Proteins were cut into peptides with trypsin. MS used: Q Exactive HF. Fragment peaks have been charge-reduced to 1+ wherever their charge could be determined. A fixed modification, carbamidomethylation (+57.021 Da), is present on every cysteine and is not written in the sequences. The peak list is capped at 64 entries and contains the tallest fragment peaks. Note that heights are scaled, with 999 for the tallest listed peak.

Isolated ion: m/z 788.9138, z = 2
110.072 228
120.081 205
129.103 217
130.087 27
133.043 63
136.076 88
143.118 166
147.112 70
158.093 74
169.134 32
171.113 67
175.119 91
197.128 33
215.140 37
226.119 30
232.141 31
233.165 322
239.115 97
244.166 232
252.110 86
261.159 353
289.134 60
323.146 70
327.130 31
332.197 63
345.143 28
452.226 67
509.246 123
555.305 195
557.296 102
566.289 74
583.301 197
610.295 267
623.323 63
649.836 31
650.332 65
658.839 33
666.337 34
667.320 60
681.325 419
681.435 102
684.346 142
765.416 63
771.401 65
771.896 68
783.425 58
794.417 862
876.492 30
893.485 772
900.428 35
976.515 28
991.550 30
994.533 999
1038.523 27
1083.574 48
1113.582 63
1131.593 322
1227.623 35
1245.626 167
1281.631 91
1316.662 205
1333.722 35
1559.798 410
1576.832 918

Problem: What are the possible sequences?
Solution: FLANHTVLATGGYGR (99%)

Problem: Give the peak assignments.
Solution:
y10 994.533
parent 1576.832
y8 794.417
y9 893.485
y7 681.325
b2 261.159
y11 1131.593
a2 233.165
y6 610.295
imm. H 110.072
imm. F 120.081
y13 1316.662
b5 583.301
a5 555.305
y12 1245.626
b6 684.346
y5 509.246
y11-H2O++ 557.296
int(HT) 239.115
y1 175.119
imm. Y 136.076
int(NH) 252.110
y1-NH3 158.093
int(ANH) 323.146
y4 452.226
y13-NH3++ 650.332
b3 332.197
y11-H2O 1113.582
y12++ 623.323
b6-NH3 667.320
b7 783.425
y12-H2O 1227.623
b6-H2O 666.337
y13++ 658.839
y2 232.141
y13-H2O++ 649.836
y10-H2O 976.515

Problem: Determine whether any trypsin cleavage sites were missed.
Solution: No missed cleavages.

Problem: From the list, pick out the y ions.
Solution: y1, y2, y4, y5, y6, y7, y8, y9, y10, y11, y12 and y13.

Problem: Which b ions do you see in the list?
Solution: b2, b3, b5, b6 and b7.